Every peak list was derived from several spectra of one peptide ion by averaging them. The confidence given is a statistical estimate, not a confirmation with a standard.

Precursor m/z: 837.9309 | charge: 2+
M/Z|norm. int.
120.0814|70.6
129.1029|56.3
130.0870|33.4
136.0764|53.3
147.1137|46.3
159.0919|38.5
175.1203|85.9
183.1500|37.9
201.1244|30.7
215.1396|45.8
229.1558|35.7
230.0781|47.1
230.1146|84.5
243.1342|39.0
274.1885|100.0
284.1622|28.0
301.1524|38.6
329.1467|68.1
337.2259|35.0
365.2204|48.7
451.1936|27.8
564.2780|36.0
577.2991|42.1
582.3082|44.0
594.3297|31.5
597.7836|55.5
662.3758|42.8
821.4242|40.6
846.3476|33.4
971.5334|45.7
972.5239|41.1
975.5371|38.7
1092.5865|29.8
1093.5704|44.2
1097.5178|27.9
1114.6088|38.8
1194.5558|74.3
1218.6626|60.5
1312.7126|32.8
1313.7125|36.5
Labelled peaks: y1 +K (147.1137); y6 (662.3758); y9 +EAI (975.5371); y12 +GSV (1218.6626); b2 +(+43.01)-AD (230.0781); b3 +V (329.1467); y1-H2O (129.1029); y1-NH3 (130.0870); a3 (301.1524)
Peptide: (+43.01)-ADVQGSVEAISDSLLK
Certainty: 90%
PTMs: carbamylation on the N-terminus; Molecular formula: C70H119N19O28; Calculated mass: 1673.8472 Da; Matched intensity: 23%; Backbone bonds with an ion: 6 of 15; Protein: Translation initiation factor IF-2 (infB, P0A705); Residues whose order the peaks leave open: A1-D2, G5-V7, E8-I10, S11-L15

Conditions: This one is from Escherichia coli. The peptide ions were fragmented by HCD.